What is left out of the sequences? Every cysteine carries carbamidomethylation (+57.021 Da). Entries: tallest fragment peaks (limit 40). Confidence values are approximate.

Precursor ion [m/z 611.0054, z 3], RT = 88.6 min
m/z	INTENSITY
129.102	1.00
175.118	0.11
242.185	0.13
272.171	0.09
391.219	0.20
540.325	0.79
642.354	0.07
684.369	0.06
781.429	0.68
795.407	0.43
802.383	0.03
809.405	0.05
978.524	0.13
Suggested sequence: LKSTYTDKLPGQINPR
Probability correct: 90%
Chemical formula: C81H135N23O25 | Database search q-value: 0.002 | Organism: Pseudomonas putida
Annotated peaks:
y1 +R 175.118
y2 +P 272.171
y6 684.369
y7 +P 781.429
y7 2+ 391.219
y14 2+ 795.407
b2 +LK 242.185
b7 809.405

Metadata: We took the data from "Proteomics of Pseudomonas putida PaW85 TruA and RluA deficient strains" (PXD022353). Biological source: Pseudomonas putida KT2440. Experimental condition: strain: PaW85 (KT2440 isogenic); material: whole cells; genotype: truA deletion; medium: M9 glucose + casamino acids; time: mid-log phase. The peptides result from digestion with trypsin. Data acquired on LTQ Orbitrap XL.